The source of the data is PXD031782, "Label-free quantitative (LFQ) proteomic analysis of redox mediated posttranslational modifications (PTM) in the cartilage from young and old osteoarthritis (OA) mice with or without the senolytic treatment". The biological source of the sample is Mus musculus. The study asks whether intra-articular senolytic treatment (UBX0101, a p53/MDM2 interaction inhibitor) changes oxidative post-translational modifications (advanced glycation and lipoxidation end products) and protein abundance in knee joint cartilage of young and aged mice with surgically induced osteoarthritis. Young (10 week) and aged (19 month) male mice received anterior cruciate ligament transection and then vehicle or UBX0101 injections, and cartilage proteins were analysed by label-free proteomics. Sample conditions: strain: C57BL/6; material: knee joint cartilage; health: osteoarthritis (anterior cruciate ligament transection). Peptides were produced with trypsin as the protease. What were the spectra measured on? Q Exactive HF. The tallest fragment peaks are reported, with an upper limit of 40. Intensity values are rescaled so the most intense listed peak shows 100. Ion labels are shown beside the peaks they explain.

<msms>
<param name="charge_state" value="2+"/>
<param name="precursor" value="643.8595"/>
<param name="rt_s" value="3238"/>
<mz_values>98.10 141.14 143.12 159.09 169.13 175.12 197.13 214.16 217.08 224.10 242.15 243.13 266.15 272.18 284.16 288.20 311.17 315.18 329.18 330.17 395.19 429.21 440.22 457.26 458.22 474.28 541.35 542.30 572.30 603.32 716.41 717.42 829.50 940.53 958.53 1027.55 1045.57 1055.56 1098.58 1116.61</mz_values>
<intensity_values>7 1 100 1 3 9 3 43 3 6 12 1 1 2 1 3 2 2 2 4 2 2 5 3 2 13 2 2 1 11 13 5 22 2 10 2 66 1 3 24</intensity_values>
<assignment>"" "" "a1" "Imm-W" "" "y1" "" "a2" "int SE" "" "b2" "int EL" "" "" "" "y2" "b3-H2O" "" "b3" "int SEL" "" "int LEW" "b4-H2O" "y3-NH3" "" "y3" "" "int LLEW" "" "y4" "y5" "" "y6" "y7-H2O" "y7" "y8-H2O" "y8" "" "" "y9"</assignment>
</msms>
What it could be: {"[+57.0215]-LASELLEWIR": 0.80}
Neutral mass: 1285.704 Da